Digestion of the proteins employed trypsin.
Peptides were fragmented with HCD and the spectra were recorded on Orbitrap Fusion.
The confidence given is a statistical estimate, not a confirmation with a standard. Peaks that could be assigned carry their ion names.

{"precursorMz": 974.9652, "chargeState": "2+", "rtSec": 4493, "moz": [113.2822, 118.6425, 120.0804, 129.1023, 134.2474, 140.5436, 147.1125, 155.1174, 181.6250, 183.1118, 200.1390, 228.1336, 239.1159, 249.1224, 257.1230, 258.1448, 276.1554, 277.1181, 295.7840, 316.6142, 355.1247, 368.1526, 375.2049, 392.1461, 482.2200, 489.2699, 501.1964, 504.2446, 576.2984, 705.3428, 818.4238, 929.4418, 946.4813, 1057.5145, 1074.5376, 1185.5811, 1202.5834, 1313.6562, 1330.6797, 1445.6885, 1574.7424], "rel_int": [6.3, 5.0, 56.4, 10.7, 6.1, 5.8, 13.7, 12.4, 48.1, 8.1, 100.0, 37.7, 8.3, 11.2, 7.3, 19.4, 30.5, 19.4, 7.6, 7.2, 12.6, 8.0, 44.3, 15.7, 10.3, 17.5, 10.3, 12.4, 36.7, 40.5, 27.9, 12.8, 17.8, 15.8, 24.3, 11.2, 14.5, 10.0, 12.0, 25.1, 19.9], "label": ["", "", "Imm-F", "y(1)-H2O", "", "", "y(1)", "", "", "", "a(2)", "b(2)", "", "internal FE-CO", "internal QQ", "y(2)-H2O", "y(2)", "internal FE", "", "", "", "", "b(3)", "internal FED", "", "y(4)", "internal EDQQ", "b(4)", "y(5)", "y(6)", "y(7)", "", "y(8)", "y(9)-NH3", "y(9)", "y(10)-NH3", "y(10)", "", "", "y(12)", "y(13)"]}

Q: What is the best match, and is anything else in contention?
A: NLFEDQQQQLESNVEK
P(correct): 99%

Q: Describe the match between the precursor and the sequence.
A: theoretical_mz=974.9660; error=-0.8 ppm.

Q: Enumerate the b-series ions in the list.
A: b2, b3 and b4.